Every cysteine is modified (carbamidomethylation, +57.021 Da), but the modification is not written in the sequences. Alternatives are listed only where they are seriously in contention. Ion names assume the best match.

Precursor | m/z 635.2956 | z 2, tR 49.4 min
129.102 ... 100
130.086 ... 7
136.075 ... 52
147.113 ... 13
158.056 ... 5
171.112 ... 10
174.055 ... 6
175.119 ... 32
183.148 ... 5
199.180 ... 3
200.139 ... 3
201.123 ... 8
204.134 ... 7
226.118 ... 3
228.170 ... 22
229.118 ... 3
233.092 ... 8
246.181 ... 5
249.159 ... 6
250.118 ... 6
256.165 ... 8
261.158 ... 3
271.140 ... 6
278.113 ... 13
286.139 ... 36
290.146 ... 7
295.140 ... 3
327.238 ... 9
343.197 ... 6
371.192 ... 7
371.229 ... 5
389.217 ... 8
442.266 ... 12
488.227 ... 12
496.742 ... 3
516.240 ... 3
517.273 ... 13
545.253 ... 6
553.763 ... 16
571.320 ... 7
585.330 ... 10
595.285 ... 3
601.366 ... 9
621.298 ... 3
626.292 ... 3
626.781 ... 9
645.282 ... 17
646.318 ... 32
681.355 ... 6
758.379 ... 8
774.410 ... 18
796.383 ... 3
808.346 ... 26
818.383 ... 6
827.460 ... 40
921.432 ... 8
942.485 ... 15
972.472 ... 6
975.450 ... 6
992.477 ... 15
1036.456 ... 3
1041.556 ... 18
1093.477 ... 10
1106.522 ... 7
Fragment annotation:
m/z 175.119: y(1)
m/z 290.146: y(2)
m/z 517.273: y(4)
m/z 646.318: y(5)
m/z 774.410: y(6)
m/z 992.477: y(7)
m/z 496.742: y(7)^2
m/z 1106.522: y(8)
m/z 553.763: y(8)^2
m/z 278.113: b(2)
m/z 975.450: y(7)-17
m/z 488.227: y(7)-17^2
m/z 545.253: y(8)-17^2
m/z 250.118: a(2)
m/z 626.292: precursor-18^2
m/z 626.781: precursor-17^2
m/z 136.075: Y immonium
Putative IDs:
* YNW[Dioxidation]KENLDR	90%
Modified residues: dioxidation on W3
Elemental formula: C55H80N16O19
Theoretical neutral mass: 1268.5786 Da
Precursor error: -1.5 ppm
Bonds covered: 7 of 8
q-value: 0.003
From protein: Prothrombin (F2, P00735)
Location: 456-464

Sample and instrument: The sample was sourced from Homo sapiens. Experimental condition: strain: LX-2; material: hepatic stellate cells (live-cell labeling); comparison: 10 µM DP-PT probe versus no-probe control. The proteins were cleaved with trypsin. Acquisition details: instrument Q Exactive, fragmentation HCD.